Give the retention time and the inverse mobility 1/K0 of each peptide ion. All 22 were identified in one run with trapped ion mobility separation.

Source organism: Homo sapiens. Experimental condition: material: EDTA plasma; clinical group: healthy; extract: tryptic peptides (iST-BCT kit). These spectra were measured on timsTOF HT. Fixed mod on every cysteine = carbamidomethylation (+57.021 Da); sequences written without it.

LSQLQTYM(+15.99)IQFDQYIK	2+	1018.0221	31.2	1.192
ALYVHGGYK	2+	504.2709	13.2	0.845
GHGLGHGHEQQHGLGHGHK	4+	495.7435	3.8	0.754
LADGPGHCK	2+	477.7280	7.3	0.804
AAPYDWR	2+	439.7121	18.7	0.786
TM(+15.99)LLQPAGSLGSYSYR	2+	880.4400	25.7	1.085
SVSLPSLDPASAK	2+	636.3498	25.3	0.920
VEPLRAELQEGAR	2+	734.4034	18.2	1.017
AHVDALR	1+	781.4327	9.8	1.150
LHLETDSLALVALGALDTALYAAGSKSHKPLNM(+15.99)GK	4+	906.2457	33.0	1.119
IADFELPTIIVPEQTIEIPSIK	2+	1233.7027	33.3	1.268
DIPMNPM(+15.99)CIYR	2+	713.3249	25.2	0.950
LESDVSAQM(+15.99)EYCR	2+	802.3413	15.1	0.993
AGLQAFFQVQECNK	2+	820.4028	28.9	1.053
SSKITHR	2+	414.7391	1.6	0.756
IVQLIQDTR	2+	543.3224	21.5	0.878
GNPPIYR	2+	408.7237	13.5	0.755
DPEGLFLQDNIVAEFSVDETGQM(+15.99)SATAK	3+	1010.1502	32.7	1.196
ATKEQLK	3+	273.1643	5.8	0.627
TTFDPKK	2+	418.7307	9.4	0.760
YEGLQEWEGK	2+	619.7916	21.4	0.904
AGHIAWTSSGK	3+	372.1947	13.3	0.732